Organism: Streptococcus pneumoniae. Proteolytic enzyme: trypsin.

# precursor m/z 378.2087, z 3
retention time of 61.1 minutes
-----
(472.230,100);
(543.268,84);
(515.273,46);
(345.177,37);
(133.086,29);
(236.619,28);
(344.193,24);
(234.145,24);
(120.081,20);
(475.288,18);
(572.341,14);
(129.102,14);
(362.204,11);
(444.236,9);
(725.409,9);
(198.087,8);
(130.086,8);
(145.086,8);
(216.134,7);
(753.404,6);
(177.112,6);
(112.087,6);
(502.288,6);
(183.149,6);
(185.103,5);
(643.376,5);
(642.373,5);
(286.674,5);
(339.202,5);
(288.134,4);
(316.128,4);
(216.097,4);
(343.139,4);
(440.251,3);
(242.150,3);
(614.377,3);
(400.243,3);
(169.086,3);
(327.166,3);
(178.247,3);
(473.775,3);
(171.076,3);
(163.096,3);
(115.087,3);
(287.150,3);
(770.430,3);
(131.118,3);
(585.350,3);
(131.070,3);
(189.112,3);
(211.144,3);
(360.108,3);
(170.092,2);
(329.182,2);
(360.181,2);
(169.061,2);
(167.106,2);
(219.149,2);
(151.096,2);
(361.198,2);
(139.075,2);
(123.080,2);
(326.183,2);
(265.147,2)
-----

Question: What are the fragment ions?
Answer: 234.145 = y2 +SK | 362.204 = y3 +Q | 475.288 = y4 +L | 572.341 = y5 +P | 286.674 = y5²⁺ | 643.376 = y6 +A | 400.243 = y7²⁺ +R | 473.775 = y8²⁺ +F | 502.288 = y9²⁺ +G | 129.102 = y1-H2O | 130.086 = y1-NH3 | 216.134 = y2-H2O | 344.193 = y3-H2O | 345.177 = y3-NH3 | 169.061 = b2-H2O | 316.128 = b3-H2O | 472.230 = b4-H2O | 236.619 = b4-H2O²⁺ | 543.268 = b5-H2O | 753.404 = b7-H2O | 183.149 = internal PL-CO | 198.087 = internal QS-H2O | 211.144 = internal PL | 216.097 = internal QS | 242.150 = internal LQ | 329.182 = internal LQS | 339.202 = internal PLQ | 361.198 = internal GFR | 112.087 = imm. R-NH3 | 120.081 = imm. F

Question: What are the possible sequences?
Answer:
  EGFRAPLQSK, firm

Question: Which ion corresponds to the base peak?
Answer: The peak at m/z 472.230 belongs to b4-H2O, i.e. the first 4 residues (EGFR), charge 1+ after loss of water.

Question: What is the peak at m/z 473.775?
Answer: For m/z 473.775, the assignment is y8²⁺: the last 8 residues (FRAPLQSK), charge 2+.

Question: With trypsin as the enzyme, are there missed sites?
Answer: 1 missed, following R4.

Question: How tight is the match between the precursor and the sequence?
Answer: Expected m/z 378.2085; deviation +0.5 ppm.